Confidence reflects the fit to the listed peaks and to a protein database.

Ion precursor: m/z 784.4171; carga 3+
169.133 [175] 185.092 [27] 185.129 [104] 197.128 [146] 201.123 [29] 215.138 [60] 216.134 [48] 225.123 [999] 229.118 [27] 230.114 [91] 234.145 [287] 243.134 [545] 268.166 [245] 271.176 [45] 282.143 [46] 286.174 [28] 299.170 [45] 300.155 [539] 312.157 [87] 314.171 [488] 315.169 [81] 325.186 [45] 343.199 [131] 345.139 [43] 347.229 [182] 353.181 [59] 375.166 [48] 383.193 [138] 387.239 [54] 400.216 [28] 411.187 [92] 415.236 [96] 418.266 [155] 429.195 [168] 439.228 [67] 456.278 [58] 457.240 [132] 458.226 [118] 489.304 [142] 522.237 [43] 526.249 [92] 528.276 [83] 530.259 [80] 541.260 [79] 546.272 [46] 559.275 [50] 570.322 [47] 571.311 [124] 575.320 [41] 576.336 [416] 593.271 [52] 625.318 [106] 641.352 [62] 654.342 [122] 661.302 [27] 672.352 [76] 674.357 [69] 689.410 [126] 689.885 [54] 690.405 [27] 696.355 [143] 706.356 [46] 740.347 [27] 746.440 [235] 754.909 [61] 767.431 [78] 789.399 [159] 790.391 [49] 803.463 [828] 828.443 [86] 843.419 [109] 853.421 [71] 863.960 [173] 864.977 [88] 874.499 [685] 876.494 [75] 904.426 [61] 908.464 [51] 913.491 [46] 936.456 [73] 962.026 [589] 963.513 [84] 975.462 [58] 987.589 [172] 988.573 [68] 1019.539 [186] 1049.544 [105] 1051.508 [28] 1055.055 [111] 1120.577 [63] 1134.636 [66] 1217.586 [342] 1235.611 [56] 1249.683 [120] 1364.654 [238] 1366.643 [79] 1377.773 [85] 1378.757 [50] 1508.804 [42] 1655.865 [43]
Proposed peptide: (+42.01)-SLADPVAFMKDFLAGGISAAISK [confident]
Modifications: acetylation on the N-terminus | Monoisotopic mass: 2350.2243 Da | Error: +2.2 ppm | Matched intensity: 75% | Bond coverage: 19 of 22 | Source protein: ADP/ATP translocase (PSYICH_LOCUS1589, A0A9P0G7R3) | Organism: Psylliodes chrysocephalus | Neutral mass: 2350.229 Da | Order not fixed by the main ion series: S1-L2, G16-I17, S22-K23
Ions assigned: 169.133 -> internal PV-CO, 185.129 -> internal LA, 197.128 -> internal PV, 201.123 -> y4-NH3^2, 215.138 -> a2, 216.134 -> y2-H2O, 225.123 -> b2-H2O, 230.114 -> internal SAA, 234.145 -> y2, 243.134 -> b2, 268.166 -> internal PVA, 286.174 -> a3, 299.170 -> internal LAGG, 300.155 -> internal LAD, 312.157 -> internal DPV, 314.171 -> b3, 343.199 -> internal ISAA, 347.229 -> y3, 375.166 -> internal MKD, 383.193 -> internal ADPV, 411.187 -> b4-H2O, 415.236 -> internal PVAF, 418.266 -> y4, 429.195 -> b4, 489.304 -> y5, 522.237 -> internal FMKD, 526.249 -> b5, 546.272 -> internal PVAFM, 576.336 -> y6, 625.318 -> b6, 696.355 -> b7, 746.440 -> y8, 754.909 -> y15^2, 803.463 -> y9, 828.443 -> y16^2, 843.419 -> b8, 863.960 -> y17^2, 874.499 -> y10, 913.491 -> y18^2, 962.026 -> y19^2, 987.589 -> y11, 1019.539 -> y20^2, 1055.055 -> y21^2, 1217.586 -> b11, 1249.683 -> y13, 1364.654 -> b12, 1377.773 -> y14, 1508.804 -> y15, 1655.865 -> y16

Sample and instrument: The sample under study is from Psylliodes chrysocephalus. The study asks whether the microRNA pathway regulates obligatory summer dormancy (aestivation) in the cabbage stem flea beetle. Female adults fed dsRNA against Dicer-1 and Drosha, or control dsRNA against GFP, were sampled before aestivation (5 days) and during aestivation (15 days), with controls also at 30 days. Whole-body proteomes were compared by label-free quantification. Conditions of this sample: material: whole body, adult females (pool of 4). Digest: trypsin. Instrument and fragmentation method: Q Exactive, HCD.